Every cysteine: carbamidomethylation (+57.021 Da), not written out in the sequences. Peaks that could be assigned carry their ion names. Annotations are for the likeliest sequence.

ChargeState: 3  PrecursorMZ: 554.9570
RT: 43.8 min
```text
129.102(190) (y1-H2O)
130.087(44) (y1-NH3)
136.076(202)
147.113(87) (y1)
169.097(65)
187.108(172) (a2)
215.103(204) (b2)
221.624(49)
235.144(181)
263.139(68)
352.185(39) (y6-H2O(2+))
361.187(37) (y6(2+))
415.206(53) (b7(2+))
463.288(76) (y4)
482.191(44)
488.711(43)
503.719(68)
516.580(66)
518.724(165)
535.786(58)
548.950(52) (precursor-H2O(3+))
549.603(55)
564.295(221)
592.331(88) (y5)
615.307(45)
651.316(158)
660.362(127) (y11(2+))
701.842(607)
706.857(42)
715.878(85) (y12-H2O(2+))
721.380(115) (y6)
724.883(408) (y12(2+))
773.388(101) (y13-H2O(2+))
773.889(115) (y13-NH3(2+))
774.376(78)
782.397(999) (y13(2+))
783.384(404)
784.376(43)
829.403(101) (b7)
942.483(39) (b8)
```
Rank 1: VDELRTDIEESTKK
Confidence in the match: 0.99
PTMs: none
Chemical formula: C69H119N19O28
Theoretical neutral mass: 1661.8472 Da
Mass error: +1.2 ppm
Matched intensity: 54%
Protein match: Uncharacterized protein (WBGene00104946, A0A8R1YFW3)
Location: 2510-2523
Organism: Pristionchus pacificus
Neutral mass: 1661.849 Da
Order not fixed by the main ion series: L4-D7, S11-K13

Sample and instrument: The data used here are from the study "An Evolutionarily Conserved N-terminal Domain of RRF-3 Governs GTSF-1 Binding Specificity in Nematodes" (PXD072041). Species listed for the study: Caenorhabditis briggsae and Pristionchus pacificus. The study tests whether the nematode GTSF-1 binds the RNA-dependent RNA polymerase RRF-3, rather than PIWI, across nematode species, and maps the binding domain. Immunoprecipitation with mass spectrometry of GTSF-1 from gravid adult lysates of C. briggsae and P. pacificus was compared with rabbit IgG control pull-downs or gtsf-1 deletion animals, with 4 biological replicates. Recorded for this sample: material: whole animals (gravid adults); genotype: wild type; treatment: IgG control (rabbit IgG); time: adult; extract: immunoprecipitation. Digested with trypsin. Fragment spectra were generated by HCD and measured on Q Exactive Plus.